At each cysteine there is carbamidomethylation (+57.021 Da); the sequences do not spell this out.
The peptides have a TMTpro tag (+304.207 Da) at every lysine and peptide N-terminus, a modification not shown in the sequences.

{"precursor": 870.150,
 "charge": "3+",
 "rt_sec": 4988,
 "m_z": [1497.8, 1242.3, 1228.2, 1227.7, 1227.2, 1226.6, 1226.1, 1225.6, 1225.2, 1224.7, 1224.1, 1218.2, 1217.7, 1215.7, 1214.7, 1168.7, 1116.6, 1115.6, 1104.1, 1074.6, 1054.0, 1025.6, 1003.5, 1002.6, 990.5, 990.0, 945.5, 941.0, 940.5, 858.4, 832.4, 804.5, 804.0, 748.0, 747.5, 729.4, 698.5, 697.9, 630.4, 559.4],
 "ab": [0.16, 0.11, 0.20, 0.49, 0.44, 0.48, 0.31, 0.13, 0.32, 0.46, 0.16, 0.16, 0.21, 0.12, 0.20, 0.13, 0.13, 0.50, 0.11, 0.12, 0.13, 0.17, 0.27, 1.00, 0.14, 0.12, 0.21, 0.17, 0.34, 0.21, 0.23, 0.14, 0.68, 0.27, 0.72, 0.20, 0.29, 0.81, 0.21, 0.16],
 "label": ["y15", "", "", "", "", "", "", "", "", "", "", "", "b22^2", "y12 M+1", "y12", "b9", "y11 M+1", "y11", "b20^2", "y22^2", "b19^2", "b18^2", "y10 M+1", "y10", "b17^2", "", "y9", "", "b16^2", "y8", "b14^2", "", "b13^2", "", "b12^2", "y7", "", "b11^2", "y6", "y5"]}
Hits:
#1 RPGQGPLTGPEVLGSEVAGVVER [almost certain, 99%]
Monoisotopic mass: 2607.4305 Da; Matched intensity: 63%; Backbone bonds with an ion: 14 of 22; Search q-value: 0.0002; Protein match: Putative oxidoreductase (KY5_7010c, A0A291QKD2); Protein positions: 53-75; Stretches of unproven order: P2-T8, P10-E11, V21-E22

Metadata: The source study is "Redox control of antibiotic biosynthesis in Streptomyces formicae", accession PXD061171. The sample originates from Streptomyces formicae. Sample details: material: whole-cell biomass; medium: SFM agar; time: 5 days growth. Digestion protease: trypsin. Acquired on Orbitrap Eclipse with CID. Expect fragment mass errors of up to 0.5 m/z.